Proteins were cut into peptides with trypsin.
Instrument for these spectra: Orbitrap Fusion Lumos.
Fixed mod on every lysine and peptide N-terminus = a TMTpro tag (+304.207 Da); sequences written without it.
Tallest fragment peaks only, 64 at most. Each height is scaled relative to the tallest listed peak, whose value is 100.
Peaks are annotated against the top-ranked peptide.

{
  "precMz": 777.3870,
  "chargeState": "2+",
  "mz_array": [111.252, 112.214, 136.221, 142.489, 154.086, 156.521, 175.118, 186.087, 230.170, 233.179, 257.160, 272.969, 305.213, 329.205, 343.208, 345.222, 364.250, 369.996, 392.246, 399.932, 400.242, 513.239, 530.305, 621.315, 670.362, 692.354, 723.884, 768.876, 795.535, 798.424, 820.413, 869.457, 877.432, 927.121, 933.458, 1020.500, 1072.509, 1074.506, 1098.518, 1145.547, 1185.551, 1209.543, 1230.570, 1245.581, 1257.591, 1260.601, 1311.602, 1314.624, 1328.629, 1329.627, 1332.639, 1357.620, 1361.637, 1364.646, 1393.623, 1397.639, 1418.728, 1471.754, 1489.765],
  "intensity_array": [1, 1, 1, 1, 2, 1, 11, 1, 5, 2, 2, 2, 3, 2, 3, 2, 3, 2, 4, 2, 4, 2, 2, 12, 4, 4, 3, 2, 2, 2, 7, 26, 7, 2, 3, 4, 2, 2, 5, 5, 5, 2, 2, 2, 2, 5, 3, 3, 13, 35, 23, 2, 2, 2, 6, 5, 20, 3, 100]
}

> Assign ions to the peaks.
y_9-CH4SO (869.457); b_4 (621.315); y_1 (175.118); b_7 (877.432); b_6 (820.413); b_10-CH4SO (1145.547); b_5 (692.354); b_1 (392.246); y_7-CH4SO (670.362); y_9 (933.458); tag ion (305.213); a_1 (364.250); b_12-H2O (1361.637); y_8-CH4SO (798.424); y_2-NH3 (257.160); y_5 (530.305); precursor-NH3(2+) (768.876); b_10 (1209.543); b_9-CH4SO (1074.506); y_3 (345.222)

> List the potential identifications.
SGGDAQGM(+15.99)NAAVR
Est. probability: 99%

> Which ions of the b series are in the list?
b1, b4, b5, b6, b7 and b10.

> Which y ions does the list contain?
y1, y3, y5 and y9.

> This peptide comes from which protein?
ATP-dependent 6-phosphofructokinase, liver type (Pfkl, P12382), residues 23 to 35 (shared; other genes: 2).

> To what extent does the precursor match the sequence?
Theoretical m/z = 777.3867, thus error = +0.4 ppm.